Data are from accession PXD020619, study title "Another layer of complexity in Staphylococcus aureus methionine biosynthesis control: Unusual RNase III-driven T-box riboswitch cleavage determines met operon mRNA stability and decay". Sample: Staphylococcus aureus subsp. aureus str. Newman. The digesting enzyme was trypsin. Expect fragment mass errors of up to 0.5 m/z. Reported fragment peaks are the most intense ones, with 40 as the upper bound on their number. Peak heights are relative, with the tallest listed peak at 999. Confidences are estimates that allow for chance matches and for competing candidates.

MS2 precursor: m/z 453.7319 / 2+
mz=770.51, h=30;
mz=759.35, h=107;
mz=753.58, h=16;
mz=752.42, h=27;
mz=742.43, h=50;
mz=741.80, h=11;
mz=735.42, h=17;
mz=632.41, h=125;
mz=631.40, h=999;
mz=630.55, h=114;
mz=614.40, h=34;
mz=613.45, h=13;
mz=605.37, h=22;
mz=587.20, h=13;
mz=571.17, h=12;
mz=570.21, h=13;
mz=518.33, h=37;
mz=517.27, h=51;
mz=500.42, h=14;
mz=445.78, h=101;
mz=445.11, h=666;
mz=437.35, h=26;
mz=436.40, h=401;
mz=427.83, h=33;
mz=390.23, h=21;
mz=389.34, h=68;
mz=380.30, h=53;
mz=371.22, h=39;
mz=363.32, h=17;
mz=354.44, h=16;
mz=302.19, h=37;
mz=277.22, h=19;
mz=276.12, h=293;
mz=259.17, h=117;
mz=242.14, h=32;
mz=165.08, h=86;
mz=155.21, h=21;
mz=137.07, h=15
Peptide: FQNQSFK[+8.0142] (confidence 0.99)
Molecular formula: C35[13C]6H59N9[15N]2O12
Calculated mass: 905.4487 Da
Precursor error: +0.6 ppm
Bond coverage: 6 of 6
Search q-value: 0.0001
Protein match: 5-methyltetrahydropteroyltriglutamate--homocysteine methyltransferase (metE, A6QE38)
Taxon: Staphylococcus aureus
Order taken from the database: none
Peak annotations: 155.21 is y1 | 259.17 is b2-NH3 | 276.12 is b2 | 302.19 is y2 | 380.30 is y6++ | 389.34 is y3 | 390.23 is b3 | 445.11 is precursor-H2O++ | 517.27 is y4 | 518.33 is b4 | 605.37 is b5 | 614.40 is y5-NH3 | 631.40 is y5 | 632.41 is y5 iso1 | 742.43 is y6-NH3 | 752.42 is b6 | 753.58 is b6 iso1 | 759.35 is y6